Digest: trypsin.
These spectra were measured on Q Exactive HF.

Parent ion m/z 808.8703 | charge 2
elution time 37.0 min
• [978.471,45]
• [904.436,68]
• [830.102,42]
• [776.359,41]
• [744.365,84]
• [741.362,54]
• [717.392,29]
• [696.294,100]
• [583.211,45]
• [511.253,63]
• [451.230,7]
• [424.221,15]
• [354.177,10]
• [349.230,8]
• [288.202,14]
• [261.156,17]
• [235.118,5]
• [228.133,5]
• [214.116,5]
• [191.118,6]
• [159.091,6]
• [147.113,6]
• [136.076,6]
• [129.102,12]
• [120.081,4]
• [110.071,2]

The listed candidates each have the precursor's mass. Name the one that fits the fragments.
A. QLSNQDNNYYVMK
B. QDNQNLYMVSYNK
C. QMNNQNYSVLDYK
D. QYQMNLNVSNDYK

The answer is B. Matches among the b and y ions: 1 for A, 5 for B, 1 for C and 1 for D.

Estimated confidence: very high, 99%
Fragment matches: 129.102: y1-H2O | 136.076: immonium Y | 147.113: y1 | 228.133: int. NL | 261.156: y2 | 424.221: y3 | 511.253: y4 | 583.211: b5-NH3 | 696.294: b6-NH3 | 741.362: y6